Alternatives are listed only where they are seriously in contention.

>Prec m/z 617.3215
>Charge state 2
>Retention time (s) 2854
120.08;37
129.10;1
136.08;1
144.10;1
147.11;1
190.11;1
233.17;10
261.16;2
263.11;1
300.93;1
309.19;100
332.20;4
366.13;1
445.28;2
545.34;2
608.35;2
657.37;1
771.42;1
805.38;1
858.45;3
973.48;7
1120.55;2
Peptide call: LFDSYYIGQK
Confidence: very high
Next best: nothing close
Chemical formula: C59H84N12O17 | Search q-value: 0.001 | Measured neutral mass: 1232.628 Da | Residues whose order the peaks leave open: G8-Q9
Fragment annotation:
m/z 120.08: F immonium
m/z 129.10: y1-H2O
m/z 136.08: Y immonium
m/z 147.11: y1
m/z 233.17: a2
m/z 261.16: b2
m/z 332.20: y3
m/z 366.13: internal-DSY
m/z 445.28: y4
m/z 608.35: y5
m/z 771.42: y6
m/z 858.45: y7
m/z 973.48: y8
m/z 1120.55: y9

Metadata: Experimental condition: material: bacterial cells; medium: meat simulation medium; time: exponential growth phase. Proteolytic enzyme: trypsin. Measured on Q Exactive HF-X (HCD).